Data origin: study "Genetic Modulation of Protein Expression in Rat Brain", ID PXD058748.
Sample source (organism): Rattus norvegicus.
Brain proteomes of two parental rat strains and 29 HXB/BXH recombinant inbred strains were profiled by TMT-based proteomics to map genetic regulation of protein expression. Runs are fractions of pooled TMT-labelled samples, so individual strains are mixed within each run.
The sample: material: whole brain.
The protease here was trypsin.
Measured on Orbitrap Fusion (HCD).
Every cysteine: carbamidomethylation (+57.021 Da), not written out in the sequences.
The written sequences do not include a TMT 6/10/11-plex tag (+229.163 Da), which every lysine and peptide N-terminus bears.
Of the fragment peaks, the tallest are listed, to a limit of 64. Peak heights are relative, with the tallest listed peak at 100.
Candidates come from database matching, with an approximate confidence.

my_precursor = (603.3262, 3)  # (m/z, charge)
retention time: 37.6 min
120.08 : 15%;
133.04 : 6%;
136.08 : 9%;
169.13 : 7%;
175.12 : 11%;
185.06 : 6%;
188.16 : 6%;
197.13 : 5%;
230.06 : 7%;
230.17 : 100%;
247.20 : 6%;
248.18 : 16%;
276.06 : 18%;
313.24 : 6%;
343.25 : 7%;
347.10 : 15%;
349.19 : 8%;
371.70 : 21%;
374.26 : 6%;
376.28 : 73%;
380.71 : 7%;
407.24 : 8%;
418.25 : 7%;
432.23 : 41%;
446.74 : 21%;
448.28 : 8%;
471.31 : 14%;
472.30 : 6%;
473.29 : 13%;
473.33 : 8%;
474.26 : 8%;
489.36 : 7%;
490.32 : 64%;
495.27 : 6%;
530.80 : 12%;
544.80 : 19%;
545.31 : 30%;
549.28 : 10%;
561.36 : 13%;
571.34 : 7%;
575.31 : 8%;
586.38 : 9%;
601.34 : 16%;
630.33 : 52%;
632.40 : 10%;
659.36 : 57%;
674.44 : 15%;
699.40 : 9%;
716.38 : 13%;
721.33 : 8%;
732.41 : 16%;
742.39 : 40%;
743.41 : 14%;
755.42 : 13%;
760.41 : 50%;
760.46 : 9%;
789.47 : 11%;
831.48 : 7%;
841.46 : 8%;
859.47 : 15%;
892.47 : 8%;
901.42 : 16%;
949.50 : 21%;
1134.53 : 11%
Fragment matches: 376.28 y1, 490.32 y2, 674.44 y4, 789.47 y5, 949.50 y6, 575.31 y8 2+, 432.23 b2, 545.31 b3, 659.36 b4, 760.41 b5, 859.47 b6, 1134.53 b8, 473.29 y2-NH3, 586.38 y3-NH3, 742.39 b5-H2O, 841.46 b6-H2O, 732.41 a5, 831.48 a6, 276.06 int CD, 347.10 int CDA, 133.04 Imm-C(cam), 230.17 cleaved tag
Possible peptides: {"SDLNTVCDALNK": "99%"}
Formula: C70[13C]8H132N18[15N]2O26S
Theoretical neutral mass: 1806.9551 Da
Error: +0.9 ppm
Explained intensity: 58%
Cleavages seen: 9 of 11
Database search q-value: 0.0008
Species: Rattus norvegicus
Measured neutral mass: 1806.957 Da
Order taken from the database: S1-D2, A9-L10